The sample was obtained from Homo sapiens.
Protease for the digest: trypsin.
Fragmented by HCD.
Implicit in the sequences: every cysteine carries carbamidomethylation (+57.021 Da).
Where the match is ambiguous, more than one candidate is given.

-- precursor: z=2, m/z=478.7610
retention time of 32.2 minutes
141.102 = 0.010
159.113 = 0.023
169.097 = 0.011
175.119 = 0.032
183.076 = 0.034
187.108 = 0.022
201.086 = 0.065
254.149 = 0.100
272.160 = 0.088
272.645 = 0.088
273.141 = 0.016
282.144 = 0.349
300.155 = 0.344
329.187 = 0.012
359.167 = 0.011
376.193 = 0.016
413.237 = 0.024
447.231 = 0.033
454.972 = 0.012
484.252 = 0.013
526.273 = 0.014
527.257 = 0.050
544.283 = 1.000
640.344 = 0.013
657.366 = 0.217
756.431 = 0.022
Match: (ac)-ASVIPASNR
Reliability: 0.99
Mods: acetylation on the N-terminus | Elemental formula: C40H69N13O14 | Theoretical neutral mass: 955.5087 Da | Mass error: -1.3 ppm | Share of listed intensity explained: 95% | Backbone bonds with an ion: 6 of 8 | Species: Homo sapiens | Measured neutral mass: 955.507 Da
Assignments: 175.12 is y1, 376.19 is y3, 447.23 is y4, 544.28 is y5, 272.65 is y5^2, 657.37 is y6, 329.19 is y6^2, 756.43 is y7, 201.09 is b2, 300.16 is b3, 413.24 is b4, 359.17 is y3-NH3, 526.27 is y5-H2O, 527.26 is y5-NH3, 640.34 is y6-NH3, 183.08 is b2-H2O, 282.14 is b3-H2O, 272.16 is a3, 141.10 is internal PA-CO, 159.11 is internal SV-CO, 169.10 is internal PA, 187.11 is internal SV